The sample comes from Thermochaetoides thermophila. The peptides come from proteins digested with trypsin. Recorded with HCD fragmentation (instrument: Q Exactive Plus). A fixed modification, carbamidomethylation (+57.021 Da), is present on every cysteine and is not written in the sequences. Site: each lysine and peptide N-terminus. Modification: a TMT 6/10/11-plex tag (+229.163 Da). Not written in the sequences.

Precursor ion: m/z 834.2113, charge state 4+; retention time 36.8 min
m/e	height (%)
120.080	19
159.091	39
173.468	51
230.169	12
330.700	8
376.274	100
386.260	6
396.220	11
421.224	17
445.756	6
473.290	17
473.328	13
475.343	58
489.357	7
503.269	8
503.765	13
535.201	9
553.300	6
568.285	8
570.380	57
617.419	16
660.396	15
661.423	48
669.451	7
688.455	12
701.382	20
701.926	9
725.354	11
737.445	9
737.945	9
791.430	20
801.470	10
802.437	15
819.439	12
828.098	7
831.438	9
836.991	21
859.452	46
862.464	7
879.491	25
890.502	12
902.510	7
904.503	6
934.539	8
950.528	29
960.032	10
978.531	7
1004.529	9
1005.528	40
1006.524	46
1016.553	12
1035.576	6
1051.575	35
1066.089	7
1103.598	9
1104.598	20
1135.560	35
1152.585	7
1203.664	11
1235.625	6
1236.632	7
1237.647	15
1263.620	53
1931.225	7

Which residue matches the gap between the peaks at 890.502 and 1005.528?
Measured gap 115.026 versus residue mass 115.027: a match to aspartate (D).

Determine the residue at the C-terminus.
It is lysine (K).

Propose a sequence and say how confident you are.
GM(+15.99)LLMVDVVVNNMAQAFDNKVPPK
Estimated probability: 99%

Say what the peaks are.
120.080  F immonium
230.169  tag ion
376.274  y(1)
473.328  y(2)
570.380  y(3)
660.396  b(4)
669.451  y(4)
701.926  y(8)²⁺
737.445  y(9)²⁺
737.945  y(9)²⁺ M+1
791.430  b(5)
801.470  y(10)²⁺
836.991  y(11)²⁺
890.502  b(6)
902.510  y(12)²⁺
950.528  y(13)-H2O²⁺
1005.528  b(7)
1006.524  b(7) M+1
1016.553  y(14)²⁺
1066.089  y(15)²⁺
1104.598  b(8)
1203.664  b(9)